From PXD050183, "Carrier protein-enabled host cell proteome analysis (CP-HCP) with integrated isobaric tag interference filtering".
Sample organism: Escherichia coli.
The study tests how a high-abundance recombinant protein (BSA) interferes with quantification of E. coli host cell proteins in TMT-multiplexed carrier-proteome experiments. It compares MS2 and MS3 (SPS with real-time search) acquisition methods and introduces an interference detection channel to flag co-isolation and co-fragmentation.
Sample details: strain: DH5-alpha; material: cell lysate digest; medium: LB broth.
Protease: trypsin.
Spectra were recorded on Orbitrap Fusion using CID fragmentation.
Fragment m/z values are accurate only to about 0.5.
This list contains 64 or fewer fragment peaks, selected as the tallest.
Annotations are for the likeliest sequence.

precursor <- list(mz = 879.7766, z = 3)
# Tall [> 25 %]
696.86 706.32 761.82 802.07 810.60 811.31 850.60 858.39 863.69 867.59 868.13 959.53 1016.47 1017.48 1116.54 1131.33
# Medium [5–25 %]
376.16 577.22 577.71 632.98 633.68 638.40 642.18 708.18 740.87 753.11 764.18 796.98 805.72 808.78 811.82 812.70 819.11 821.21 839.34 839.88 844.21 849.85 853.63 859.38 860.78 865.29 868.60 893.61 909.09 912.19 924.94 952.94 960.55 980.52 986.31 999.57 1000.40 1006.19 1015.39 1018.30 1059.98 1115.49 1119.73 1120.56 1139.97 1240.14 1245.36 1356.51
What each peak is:
376.16: y1
632.98: b9²⁺
638.40: y3
761.82: b11²⁺
811.31: b12²⁺
839.88: b13²⁺
858.39: y5
859.38: y5 13C
863.69: y13²⁺
959.53: y6
960.55: y6 13C
999.57: b7
1016.47: y7
1017.48: y7 13C
1115.49: y8
Proposed sequence: [TMT6plex]-DGYTFVSHQQ[Deamidated]EVGTGYFDK[TMT6plex] (confidence 35%); [TMT6plex]-DGYTFVSHQ[Deamidated]QEVGTGYFDK[TMT6plex] (confidence 30%); [TMT6plex]-DGYTFVSHQQEVGTGYFDK[TMT6plex] with an M+1 precursor (confidence 25%); something unlisted (confidence 10%)